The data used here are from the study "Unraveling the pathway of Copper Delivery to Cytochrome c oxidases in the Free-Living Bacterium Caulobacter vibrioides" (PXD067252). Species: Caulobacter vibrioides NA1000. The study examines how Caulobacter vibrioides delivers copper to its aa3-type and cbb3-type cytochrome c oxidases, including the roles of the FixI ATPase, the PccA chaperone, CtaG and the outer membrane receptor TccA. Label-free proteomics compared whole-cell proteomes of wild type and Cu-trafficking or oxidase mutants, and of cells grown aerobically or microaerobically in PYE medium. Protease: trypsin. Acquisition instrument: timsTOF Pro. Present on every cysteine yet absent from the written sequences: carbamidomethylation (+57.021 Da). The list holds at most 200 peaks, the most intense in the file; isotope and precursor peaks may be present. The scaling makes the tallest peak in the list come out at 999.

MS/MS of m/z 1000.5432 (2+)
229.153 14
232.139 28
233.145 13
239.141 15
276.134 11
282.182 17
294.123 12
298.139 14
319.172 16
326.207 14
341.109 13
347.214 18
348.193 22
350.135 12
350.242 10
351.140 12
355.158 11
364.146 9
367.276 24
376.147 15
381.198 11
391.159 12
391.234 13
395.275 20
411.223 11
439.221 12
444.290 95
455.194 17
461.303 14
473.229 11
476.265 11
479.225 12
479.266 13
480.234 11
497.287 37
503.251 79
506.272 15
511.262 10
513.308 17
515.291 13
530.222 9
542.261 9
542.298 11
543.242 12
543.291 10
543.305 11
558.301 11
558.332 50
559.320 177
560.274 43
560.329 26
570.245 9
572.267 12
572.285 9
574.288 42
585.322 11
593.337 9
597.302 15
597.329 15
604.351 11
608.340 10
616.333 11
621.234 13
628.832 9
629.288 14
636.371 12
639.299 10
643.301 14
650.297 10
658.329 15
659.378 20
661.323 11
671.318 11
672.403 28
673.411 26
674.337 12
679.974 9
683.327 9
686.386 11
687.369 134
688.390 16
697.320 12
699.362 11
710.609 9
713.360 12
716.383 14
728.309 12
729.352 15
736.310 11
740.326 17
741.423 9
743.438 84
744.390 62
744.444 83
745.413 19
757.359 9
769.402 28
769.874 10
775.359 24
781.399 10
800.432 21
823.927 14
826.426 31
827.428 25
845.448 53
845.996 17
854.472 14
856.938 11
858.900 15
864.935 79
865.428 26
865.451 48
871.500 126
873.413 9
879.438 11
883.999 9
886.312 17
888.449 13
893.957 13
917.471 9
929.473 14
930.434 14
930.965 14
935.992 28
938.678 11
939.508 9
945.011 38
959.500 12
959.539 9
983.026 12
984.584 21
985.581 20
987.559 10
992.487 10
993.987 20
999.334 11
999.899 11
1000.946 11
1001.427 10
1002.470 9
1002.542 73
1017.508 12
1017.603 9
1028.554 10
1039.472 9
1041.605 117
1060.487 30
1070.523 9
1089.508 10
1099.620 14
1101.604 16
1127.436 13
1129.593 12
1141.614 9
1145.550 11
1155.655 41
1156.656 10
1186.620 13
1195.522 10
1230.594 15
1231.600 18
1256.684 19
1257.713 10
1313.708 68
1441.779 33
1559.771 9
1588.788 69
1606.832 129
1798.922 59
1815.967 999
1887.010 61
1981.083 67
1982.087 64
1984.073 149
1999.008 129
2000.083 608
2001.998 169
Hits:
  IAPIYEGTNGIQAIDLVGR	very strong, 99%
PTMs: none | Elemental formula: C89H146N24O28 | Theoretical neutral mass: 1999.0738 Da | Mass error: -1.0 ppm | Cleavages seen: 15 of 18 | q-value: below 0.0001 | Source protein: 3-methylmercaptopropionyl-CoA dehydrogenase (CCNA_03504, A0A0H3CCF5) | Species: Caulobacter vibrioides | Precursor neutral mass: 1999.072 Da
Peak annotations: 232.139 y2, 282.182 b3, 350.135 internal-YEG, 444.290 y4, 503.251 internal-PIYE, 542.298 y5-NH3, 558.332 b5, 559.320 y5, 560.274 internal-PIYEG, 560.329 y5 M+1, 659.378 a6, 661.323 internal-PIYEGT, 672.403 y6, 687.369 b6, 713.360 y14-NH3++, 743.438 y7, 744.390 b7, 845.448 b8, 854.472 y8-NH3, 871.500 y8, 959.500 b9, 984.584 y9, 985.581 y9 M+1, 1041.605 y10, 1129.593 b11, 1155.655 y11, 1156.656 y11 M+1, 1256.684 y12, 1313.708 y13, 1441.779 b14, 1588.788 y15-NH3, 1798.922 y17-NH3, 1815.967 y17, 1887.010 y18, 2000.083 precursor